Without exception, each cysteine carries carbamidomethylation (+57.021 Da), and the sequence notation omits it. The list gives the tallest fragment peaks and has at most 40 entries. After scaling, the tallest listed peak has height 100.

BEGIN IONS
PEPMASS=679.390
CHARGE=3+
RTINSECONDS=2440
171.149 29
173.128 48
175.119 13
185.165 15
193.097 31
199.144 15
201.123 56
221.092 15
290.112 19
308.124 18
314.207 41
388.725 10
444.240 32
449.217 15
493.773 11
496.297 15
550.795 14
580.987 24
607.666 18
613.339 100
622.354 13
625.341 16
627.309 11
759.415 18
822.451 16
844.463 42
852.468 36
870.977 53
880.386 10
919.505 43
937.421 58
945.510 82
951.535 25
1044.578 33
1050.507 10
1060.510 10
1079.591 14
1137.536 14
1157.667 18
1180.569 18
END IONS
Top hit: VVPPGTGIVHQVNIEHLAR
Probability correct: 0.90
Chemical formula: C91H150N28O25
Matched intensity: 37%
Bonds covered: 9 of 18
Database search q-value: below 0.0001
Protein's organism: Amycolatopsis mediterranei
Precursor neutral mass: 2035.148 Da
Stretches of unproven order: G5-H10, N13-I14, H16-A18
Peak assignments:
175.119	y1
496.297	y4
625.341	y5
852.468	y7
951.535	y8
1079.591	y9
822.451	y15(2+)
870.977	y16(2+)
580.987	y16(3+)
919.505	y17(2+)
613.339	y17(3+)
199.144	b2
171.149	a2

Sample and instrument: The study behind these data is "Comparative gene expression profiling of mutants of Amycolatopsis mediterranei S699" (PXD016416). The sample is from Amycolatopsis mediterranei S699. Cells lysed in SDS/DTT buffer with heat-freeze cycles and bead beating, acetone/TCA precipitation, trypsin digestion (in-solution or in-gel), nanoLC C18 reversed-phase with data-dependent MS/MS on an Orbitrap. Sample conditions: material: cells. Cleavage enzyme: trypsin. These spectra were measured on Q Exactive.